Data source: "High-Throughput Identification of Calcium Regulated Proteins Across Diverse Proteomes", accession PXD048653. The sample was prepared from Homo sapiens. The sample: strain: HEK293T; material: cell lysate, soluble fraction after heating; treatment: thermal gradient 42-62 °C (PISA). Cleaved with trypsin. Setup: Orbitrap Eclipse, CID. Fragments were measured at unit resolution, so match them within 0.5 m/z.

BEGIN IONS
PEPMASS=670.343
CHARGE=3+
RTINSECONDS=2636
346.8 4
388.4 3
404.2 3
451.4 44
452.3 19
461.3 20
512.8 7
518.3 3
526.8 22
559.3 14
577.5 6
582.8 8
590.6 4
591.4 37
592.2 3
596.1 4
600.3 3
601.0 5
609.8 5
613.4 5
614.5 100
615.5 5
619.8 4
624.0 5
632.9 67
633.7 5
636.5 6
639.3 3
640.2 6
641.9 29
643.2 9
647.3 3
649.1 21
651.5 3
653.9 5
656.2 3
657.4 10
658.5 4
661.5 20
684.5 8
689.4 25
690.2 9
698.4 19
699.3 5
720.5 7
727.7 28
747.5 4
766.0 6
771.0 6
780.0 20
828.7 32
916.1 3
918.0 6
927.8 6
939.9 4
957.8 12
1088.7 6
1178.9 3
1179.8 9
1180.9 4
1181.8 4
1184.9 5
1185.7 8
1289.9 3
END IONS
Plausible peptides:
  (+304.21)-M(+15.99)MHSNMETLYK(+304.21) (strong)
  (+304.21)-MM(+15.99)HSNMETLYK(+304.21) (very weak)
Mods: a TMTpro tag on the N-terminus, oxidation on M1 and a TMTpro tag on K11 | Theoretical neutral mass: 2008.0077 Da | Cleavages seen: 7 of 10 | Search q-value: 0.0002 | Protein: Protein diaphanous homolog 1 (DIAPH1, O60610) | Position in protein: 1106-1116 | Measured neutral mass: 2008.007 Da
Fragment assignments (first sequence): [(451.4, "y_1"), (461.3, "b_5(2+)"), (526.8, "b_6(2+)"), (591.4, "b_7(2+)"), (614.5, "y_2"), (615.5, "y_2 isotope"), (632.9, "b_8-H2O(2+)"), (641.9, "b_8(2+)"), (689.4, "b_9-H2O(2+)"), (698.4, "b_9(2+)"), (720.5, "b_3"), (727.7, "y_3"), (828.7, "y_4"), (957.8, "y_5"), (1088.7, "y_6"), (1181.8, "b_7"), (1289.9, "y_8")]